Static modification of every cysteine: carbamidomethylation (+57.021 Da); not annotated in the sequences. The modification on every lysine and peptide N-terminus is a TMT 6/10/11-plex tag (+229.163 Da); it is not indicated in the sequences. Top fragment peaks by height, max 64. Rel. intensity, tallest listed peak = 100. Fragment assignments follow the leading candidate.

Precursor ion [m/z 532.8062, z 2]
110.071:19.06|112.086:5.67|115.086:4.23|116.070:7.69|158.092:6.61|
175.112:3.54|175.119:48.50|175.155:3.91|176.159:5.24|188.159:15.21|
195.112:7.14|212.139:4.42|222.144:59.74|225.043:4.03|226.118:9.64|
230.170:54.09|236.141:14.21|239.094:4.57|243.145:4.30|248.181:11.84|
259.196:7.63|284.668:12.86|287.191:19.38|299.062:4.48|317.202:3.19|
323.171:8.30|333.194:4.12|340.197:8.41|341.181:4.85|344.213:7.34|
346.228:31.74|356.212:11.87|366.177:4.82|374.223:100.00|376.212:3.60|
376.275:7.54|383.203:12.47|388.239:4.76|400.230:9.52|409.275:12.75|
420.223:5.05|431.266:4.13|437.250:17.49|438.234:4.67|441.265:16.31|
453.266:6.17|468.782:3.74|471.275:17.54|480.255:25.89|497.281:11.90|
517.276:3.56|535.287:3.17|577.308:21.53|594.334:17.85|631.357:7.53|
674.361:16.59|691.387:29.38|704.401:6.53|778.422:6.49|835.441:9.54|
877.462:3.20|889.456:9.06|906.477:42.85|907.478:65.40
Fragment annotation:
175.119  y1 +R
400.230  y3 +PQ
497.281  y4 +P
594.334  y5 +P
691.387  y6 +P
778.422  y7 +S
287.191  b1 +G
374.223  b2 +S
471.275  b3 +P
158.092  y1-NH3
383.203  y3-NH3
480.255  y4-NH3
577.308  y5-NH3
674.361  y6-NH3
356.212  b2-H2O
453.266  b3-H2O
259.196  a1
346.228  a2
195.112  internal PP
226.118  internal PQ
323.171  internal PPQ
420.223  internal PPPQ
517.276  internal PPPPQ
112.086  imm R-NH3
230.170  whole tag
ID: GSPPPPQR, 99%
Modifications: only the fixed ones
Molecular formula: C44[13C]4H78N13[15N]O13
Calculated monoisotopic mass: 1063.5977 Da
Mass error: +0.1 ppm
Intensity explained: 53%
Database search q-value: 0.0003
Species: Homo sapiens

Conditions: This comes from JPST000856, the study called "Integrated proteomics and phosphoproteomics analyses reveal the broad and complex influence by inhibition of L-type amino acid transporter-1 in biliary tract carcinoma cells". In terms of species, the sample is from Homo sapiens. Recorded for this sample: strain: KKU-213; material: biliary tract cancer cells; extract: whole proteome. Proteins were subjected to digestion with trypsin. The mass spectrometer was Q Exactive.